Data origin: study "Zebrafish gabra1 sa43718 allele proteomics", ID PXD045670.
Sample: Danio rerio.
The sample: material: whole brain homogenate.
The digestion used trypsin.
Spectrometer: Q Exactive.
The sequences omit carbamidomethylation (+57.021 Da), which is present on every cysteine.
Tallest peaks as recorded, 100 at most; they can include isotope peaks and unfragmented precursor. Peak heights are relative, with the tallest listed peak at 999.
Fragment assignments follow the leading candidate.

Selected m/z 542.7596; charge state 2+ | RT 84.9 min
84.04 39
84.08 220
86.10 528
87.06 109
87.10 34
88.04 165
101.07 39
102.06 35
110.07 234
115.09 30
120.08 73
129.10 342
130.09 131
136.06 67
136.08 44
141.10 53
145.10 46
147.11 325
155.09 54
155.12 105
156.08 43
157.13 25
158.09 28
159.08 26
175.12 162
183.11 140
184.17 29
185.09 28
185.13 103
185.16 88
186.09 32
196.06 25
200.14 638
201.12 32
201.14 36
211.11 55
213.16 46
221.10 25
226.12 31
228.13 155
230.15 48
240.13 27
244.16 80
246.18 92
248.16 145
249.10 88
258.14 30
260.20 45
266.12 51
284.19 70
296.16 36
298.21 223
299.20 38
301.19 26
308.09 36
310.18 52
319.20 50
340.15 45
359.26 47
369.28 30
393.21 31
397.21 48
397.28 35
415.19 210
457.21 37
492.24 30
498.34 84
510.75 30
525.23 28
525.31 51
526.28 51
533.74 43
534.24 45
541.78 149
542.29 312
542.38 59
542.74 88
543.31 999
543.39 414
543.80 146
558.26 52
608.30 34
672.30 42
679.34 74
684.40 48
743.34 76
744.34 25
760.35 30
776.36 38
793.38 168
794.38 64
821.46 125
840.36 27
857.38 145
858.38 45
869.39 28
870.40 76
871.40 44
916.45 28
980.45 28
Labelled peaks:
- y1 +K, 147.11
- y2 +Y, 310.18
- y3 +M[Oxidation], 457.21
- y4 +T, 558.26
- y5 +N, 672.30
- y6 +A, 743.34
- y7 +N, 857.38
- b2 +NL, 228.13
- y1-H2O, 129.10
- y1-NH3, 130.09
- y3-CH4SO, 393.21
- y5-CH4SO, 608.30
- y6-CH4SO, 679.34
- y7-CH4SO, 793.38
- y7-NH3, 840.36
- b2-NH3, 211.11
- a1, 87.06
- a2, 200.14
- precursor-CH4SO(2+), 510.75
- precursor-NH3(2+), 534.24
- immonium K-NH3, 84.08
- immonium L/I, 86.10
- immonium Y, 136.08
- immonium L/I 13C, 87.10
- a2 13C, 201.14
- y6 13C, 744.34
- y7-CH4SO 13C, 794.38
- y7 13C, 858.38
Leading candidate: NLNANTM[Oxidation]YK [high]
Mods: oxidation on M7; Chemical formula: C45H73N13O16S; Monoisotopic mass: 1083.5019 Da; Bonds covered: 7 of 8; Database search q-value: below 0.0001; Source protein: Collagen alpha-1(XII) chain (col12a1b, A0A8M6YUY1); Organism: Danio rerio; Order taken from the database: N1-L2